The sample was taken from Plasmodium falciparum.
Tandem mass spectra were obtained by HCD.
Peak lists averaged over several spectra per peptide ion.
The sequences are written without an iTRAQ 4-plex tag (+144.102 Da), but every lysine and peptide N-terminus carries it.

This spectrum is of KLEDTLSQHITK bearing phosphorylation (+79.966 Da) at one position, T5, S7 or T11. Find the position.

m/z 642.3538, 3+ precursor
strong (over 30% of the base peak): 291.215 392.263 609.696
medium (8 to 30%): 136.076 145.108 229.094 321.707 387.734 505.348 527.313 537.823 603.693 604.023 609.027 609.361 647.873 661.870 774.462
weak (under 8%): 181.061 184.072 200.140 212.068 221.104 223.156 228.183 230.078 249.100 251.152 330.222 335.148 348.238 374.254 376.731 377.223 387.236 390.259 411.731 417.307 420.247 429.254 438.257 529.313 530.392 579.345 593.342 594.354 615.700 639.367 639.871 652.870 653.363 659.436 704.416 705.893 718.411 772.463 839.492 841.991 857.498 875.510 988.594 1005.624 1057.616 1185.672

Assigned site S7: KLEDTLS(+79.97)QHITK. The assignment to S7 agrees with b5^2 at 438.257, b5 at 875.510 and b6 at 988.594, while the assignment to T5 does not. A modification at S7 accounts for y2 at 392.263 and y3 at 505.348, whereas one at T11 does not.

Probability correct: 0.99
Peak annotations: 609.696 -> p-H3PO4^3, 392.263 -> y2, 291.215 -> y1, 505.348 -> y3, 774.462 -> b4, 321.707 -> y4^2, 661.870 -> b9-H3PO4^2, 387.734 -> b4^2, 145.108 -> intact tag, 527.313 -> y8-H3PO4^2, 420.247 -> y6-H3PO4^2, 593.342 -> b8-H3PO4^2, 429.254 -> b5-H2O^2, 1185.672 -> b8-H3PO4, 438.257 -> b5^2, 251.152 -> internal-HI, 223.156 -> internal-HI-CO, 529.313 -> b7-H3PO4^2, 857.498 -> b5-H2O, 330.222 -> b3^2, 659.436 -> b3, 1057.616 -> b7-H3PO4, 839.492 -> y6-H3PO4, 377.223 -> y5-NH3^2, 875.510 -> b5, 374.254 -> y2-H2O, 718.411 -> b10-H3PO4^2, 705.893 -> y11-H3PO4^2, 988.594 -> b6, 417.307 -> b1, 376.731 -> y5-H2O^2, 530.392 -> b2